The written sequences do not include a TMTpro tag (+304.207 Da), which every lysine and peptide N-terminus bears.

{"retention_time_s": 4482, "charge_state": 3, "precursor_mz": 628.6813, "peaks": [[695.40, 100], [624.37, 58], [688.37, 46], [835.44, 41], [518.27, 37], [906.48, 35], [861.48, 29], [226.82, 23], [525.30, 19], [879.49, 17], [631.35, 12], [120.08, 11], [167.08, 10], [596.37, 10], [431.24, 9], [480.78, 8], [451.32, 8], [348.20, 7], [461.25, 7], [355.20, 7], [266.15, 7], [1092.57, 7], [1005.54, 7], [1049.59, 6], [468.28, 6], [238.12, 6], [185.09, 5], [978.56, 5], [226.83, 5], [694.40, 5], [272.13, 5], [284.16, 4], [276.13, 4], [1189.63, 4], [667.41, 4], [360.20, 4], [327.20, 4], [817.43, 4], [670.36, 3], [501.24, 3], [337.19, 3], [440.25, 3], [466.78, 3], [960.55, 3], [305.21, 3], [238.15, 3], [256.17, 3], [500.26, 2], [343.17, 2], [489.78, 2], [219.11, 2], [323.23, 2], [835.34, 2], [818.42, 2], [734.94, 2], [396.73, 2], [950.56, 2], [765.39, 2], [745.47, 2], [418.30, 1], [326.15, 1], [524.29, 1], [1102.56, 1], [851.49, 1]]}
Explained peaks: [(120.08, "imm. F"), (167.08, "int PS-H2O"), (185.09, "int PS"), (219.11, "int AF"), (266.15, "int PSV-H2O"), (272.13, "y(2)-NH3"), (276.13, "int AFG"), (284.16, "int PSV"), (305.21, "tag ion"), (343.17, "y(3)-NH3"), (355.20, "int VAPS"), (360.20, "y(3)"), (461.25, "y(4)"), (468.28, "b(1)"), (500.26, "y(5)-H2O"), (501.24, "y(5)-NH3"), (518.27, "y(5)"), (525.30, "b(2)"), (596.37, "a(3)"), (624.37, "b(3)"), (631.35, "y(6)"), (667.41, "a(4)"), (670.36, "y(7)-H2O"), (688.37, "y(7)"), (695.40, "b(4)"), (817.43, "y(8)-H2O"), (818.42, "y(8)-NH3"), (835.44, "y(8)"), (851.49, "a(6)"), (861.48, "b(6)-H2O"), (879.49, "b(6)"), (906.48, "y(9)"), (950.56, "a(7)"), (960.55, "b(7)-H2O"), (978.56, "b(7)"), (1005.54, "y(10)"), (1049.59, "b(8)"), (1092.57, "y(11)"), (1189.63, "y(12)")]
Rank 1: YGVAPSVAFGLGTANR
Posterior probability: 99%
Molecular formula: C79[13C]7H135N21[15N]2O24
Monoisotopic mass: 1883.0226 Da
Precursor mass error: -0.3 ppm
Matched intensity: 83%
Backbone bonds with an ion: 13 of 15
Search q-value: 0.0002

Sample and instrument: The digestion used trypsin. What were the spectra measured on? Orbitrap Fusion Lumos.